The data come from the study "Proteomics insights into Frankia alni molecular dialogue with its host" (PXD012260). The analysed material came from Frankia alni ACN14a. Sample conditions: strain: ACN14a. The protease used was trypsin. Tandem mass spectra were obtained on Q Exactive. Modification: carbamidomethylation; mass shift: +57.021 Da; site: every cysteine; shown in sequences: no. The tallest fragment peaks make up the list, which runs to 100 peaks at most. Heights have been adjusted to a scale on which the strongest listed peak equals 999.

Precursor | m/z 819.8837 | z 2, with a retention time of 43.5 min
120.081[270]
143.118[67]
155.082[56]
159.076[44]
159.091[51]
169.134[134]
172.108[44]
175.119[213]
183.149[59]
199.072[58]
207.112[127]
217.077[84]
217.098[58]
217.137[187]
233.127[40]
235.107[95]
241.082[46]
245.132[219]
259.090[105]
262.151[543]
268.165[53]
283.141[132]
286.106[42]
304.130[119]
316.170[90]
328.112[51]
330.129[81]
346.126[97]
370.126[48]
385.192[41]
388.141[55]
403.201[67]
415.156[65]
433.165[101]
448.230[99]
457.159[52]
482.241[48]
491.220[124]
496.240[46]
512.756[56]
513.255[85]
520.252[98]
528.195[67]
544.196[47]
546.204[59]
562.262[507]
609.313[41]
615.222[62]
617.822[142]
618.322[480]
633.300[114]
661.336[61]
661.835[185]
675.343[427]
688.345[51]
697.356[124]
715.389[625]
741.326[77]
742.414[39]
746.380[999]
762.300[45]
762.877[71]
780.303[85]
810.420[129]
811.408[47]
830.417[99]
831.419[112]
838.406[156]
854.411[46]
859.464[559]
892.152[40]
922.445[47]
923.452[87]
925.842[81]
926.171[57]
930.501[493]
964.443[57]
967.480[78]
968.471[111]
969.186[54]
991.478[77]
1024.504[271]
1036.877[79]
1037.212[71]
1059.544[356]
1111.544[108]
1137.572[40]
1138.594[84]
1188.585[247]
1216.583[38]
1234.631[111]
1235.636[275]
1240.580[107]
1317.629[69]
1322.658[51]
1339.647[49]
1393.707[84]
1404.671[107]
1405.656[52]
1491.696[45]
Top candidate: FSSEEEAIAIANDSR
Estimated confidence: 0.99
Lower-ranked matches: none in contention
PTMs: none
Explained intensity: 45%
Cleavages seen: 13 of 14
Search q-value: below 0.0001
Source protein: Aldehyde dehydrogenase (FRAAL3411, Q0RKA3)
Measured neutral mass: 1637.753 Da
Stretches of unproven order: N12-D13
Fragment annotation: 175.119 -> y(1); 262.151 -> y(2); 491.220 -> y(4); 562.262 -> y(5); 675.343 -> y(6); 746.380 -> y(7); 859.464 -> y(8); 930.501 -> y(9); 1059.544 -> y(10); 1188.585 -> y(11); 1317.629 -> y(12); 1404.671 -> y(13); 1491.696 -> y(14); 235.107 -> b(2); 780.303 -> b(7); 217.098 -> b(2)-H2O; 304.130 -> b(3)-H2O; 762.300 -> b(7)-H2O; 207.112 -> a(2); 241.082 -> internal EE-H2O; 259.090 -> internal EE; 328.112 -> internal SEE-H2O; 330.129 -> internal EEA; 346.126 -> internal SEE; 120.081 -> imm. F
Further peaks fit a co-eluting peptide: LMASPLGHDPAVWSR (2+, m/z 818.92): 245.132 -> b(2); 316.170 -> b(3); 403.201 -> b(4); 448.230 -> y(3); 715.389 -> y(6); 830.417 -> y(7); 922.445 -> b(9); 967.480 -> y(8); 1024.504 -> y(9); 1234.631 -> y(11)